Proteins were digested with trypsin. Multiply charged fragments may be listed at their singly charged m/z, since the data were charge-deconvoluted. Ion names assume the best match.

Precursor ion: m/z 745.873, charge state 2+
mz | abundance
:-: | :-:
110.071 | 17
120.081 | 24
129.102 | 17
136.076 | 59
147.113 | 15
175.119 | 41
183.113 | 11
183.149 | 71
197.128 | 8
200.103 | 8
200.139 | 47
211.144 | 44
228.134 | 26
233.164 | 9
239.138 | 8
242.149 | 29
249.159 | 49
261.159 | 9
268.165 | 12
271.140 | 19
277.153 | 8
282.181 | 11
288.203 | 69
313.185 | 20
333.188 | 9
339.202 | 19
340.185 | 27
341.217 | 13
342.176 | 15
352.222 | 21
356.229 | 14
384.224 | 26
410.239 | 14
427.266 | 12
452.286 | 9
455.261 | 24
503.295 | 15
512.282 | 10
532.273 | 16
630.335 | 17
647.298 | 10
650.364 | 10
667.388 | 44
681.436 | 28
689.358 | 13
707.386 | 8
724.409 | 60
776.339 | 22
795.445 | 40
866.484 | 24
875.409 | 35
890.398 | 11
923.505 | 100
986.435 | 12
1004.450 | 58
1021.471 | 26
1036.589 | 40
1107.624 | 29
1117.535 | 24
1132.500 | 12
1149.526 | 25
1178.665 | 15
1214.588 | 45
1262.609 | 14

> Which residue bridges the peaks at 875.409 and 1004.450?
The separation is 129.041, consistent with glutamate (E) at residue mass 129.043.

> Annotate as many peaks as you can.
| m/z | ion |
|---|---|
| 136.076 | imm Y |
| 175.119 | y1 |
| 249.159 | a2 |
| 277.153 | b2 |
| 288.203 | y2 |
| 340.185 | PLE internal |
| 532.273 | y4 |
| 647.298 | y5 |
| 776.339 | y6 |
| 875.409 | y7 |
| 986.435 | y8-H2O |
| 1004.450 | y8 |
| 1117.535 | y9 |
| 1214.588 | y10 |

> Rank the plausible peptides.
YIPLEVEDEDLR, probability 99%

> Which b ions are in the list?
b2.